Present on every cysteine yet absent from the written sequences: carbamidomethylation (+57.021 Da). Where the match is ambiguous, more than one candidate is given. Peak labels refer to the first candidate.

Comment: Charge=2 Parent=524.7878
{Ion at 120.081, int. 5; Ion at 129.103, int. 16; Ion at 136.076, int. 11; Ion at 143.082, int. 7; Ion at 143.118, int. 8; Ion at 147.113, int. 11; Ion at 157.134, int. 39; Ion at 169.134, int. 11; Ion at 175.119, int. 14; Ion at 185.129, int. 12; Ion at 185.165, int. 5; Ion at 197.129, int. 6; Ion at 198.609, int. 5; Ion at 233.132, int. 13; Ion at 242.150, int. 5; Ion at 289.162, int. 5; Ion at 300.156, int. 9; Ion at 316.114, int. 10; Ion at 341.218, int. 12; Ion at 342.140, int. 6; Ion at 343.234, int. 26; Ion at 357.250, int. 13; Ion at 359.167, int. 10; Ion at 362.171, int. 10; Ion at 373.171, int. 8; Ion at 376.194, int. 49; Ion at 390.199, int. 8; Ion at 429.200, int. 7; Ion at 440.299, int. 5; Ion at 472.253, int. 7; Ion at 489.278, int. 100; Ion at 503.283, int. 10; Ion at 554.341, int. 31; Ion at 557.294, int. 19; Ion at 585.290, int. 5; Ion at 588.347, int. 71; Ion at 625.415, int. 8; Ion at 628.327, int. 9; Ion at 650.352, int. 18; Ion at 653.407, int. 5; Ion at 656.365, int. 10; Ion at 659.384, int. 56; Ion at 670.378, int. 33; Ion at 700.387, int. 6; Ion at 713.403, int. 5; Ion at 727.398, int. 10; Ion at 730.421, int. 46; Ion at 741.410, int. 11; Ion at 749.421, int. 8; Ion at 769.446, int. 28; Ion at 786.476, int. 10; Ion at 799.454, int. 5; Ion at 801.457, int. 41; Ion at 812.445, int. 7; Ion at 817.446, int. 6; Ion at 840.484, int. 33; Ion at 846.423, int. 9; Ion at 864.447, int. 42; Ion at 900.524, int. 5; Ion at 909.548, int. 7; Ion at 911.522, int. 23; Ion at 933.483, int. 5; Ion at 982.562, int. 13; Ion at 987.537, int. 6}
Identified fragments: y1 = 147.113 | y3 = 390.199 | y4 = 503.283 | y5 = 650.352 | y6 = 749.421 | y7 = 864.447 | b2 = 185.129 | b3 = 300.156 | y1-H2O = 129.103 | y3-NH3 = 373.171 | a2 = 157.134 | int DVF = 362.171 | immonium F = 120.081
Candidate: AIDVFLQDK, probability 0.99
Modifications: none
Calculated monoisotopic mass: 1047.5601 Da
Bonds covered: 6 of 8
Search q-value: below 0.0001
Neutral mass: 1047.561 Da
Residues the ladder does not order: A1-I2, Q7-D8
Probably mixed in: IKDEALVAAAVLSNR/3 at m/z 523.97, with y1 = 175.119 | y2 = 289.162 | y3 = 376.194 | y4 = 489.278 | b5 = 557.294 | y5 = 588.347 | y6 = 659.384 | b6 = 670.378 | y7 = 730.421 | b7 = 769.446 | y8 = 801.457 | b8 = 840.484 | y9 = 900.524 | b9 = 911.522 | b10 = 982.562

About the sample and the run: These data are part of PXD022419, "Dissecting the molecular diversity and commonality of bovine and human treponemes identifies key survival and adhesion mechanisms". Sample conditions: organism: Treponema phagedenis; material: cell pellet. The protease used was trypsin. The experiment used Q Exactive as its mass spectrometer.